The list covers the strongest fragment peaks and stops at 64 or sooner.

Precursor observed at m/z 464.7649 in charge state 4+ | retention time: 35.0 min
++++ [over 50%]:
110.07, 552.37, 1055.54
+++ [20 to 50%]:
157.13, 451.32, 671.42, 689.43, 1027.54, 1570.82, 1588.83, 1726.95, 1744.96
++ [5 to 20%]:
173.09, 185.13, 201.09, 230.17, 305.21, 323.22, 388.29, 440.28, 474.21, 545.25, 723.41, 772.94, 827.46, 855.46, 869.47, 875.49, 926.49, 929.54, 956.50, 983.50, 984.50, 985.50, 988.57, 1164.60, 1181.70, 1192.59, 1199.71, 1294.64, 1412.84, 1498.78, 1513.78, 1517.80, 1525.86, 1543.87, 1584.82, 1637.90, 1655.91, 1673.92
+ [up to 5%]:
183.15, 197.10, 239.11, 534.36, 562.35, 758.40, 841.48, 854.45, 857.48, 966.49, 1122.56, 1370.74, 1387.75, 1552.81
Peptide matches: {"IAEMGRPILGEHTK[+304.2071]": "good"}
Molecular formula: C75[13C]7H139N21[15N]2O23S
Cleavages seen: 6 of 13
Measured neutral mass: 1855.030 Da
Stretches of unproven order: I1-A2, E3-I8, G10-E11
Assignments: 110.07 [immonium H], 157.13 [a2], 185.13 [b2], 305.21 [cleaved tag], 451.32 [y1], 474.21 [internal EMGR], 534.36 [y2-H2O], 552.37 [y2], 671.42 [y3-H2O], 689.43 [y3], 827.46 [y12-H2O²⁺], 857.48 [y5-H2O], 875.49 [y5], 988.57 [y6]

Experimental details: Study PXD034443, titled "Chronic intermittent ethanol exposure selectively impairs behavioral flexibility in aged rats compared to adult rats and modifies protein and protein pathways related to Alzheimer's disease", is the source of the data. Species: Rattus norvegicus. Recorded for this sample: material: hippocampus; time: young adult (8 weeks old at start); tmt mix: ethanol gavage and water gavage rats; fraction: 24. Peptides were produced with trypsin as the protease. The measurements were made on Q Exactive HF.